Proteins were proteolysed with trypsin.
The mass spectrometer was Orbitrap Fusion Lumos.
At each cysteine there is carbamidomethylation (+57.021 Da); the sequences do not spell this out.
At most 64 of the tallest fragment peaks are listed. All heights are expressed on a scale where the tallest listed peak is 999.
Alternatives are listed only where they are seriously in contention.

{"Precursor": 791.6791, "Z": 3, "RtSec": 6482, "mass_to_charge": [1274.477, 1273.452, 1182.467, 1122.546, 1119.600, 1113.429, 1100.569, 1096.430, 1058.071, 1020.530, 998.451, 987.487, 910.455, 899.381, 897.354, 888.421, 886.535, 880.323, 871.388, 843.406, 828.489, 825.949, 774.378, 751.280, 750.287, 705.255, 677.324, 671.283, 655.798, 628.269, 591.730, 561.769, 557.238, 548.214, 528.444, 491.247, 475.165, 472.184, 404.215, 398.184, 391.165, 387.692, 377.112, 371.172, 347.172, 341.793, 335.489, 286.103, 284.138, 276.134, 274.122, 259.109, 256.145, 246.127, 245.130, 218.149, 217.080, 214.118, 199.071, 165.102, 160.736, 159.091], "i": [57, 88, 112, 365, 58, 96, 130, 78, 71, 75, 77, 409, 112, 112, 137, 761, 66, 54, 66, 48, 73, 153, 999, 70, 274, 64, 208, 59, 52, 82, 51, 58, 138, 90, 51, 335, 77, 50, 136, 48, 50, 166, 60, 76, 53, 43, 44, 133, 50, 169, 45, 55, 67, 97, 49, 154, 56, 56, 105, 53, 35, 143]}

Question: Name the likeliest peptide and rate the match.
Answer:
1. FQACNEFSECLVNPWSGEAK: 0.99

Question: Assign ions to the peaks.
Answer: y7 774.378; y8 888.421; y9 987.487; y5 491.247; b6 750.287; y6 677.324; b2 276.134; y7^2+ 387.692; y2 218.149; imm W 159.091; int PWSGE 557.238; b7 897.354; y4 404.215; y10 1100.569; int SE-H2O 199.071; y5^2+ 246.127; b9 1113.429; b10 1273.452; int PWSGEA 628.269; int PWS 371.172; int PW-CO 256.145; y8-NH3 871.388; int SEC 377.112; int VN 214.118; int SE 217.080; b2-NH3 259.109; b7-NH3 880.323; b3 347.172; int PW 284.138; int NPW 398.184; int CL 274.122

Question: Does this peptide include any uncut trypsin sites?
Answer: The peptide contains none.

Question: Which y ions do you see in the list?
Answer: y2, y4, y5, y6, y7, y8, y9 and y10.

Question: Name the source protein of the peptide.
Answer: Interphotoreceptor matrix proteoglycan 2 (IMPG2, Q9BZV3), residues 1016 to 1035.

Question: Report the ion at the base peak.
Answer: At m/z 774.378: y7, corresponding to the last 7 residues (PWSGEAK), charge 1+.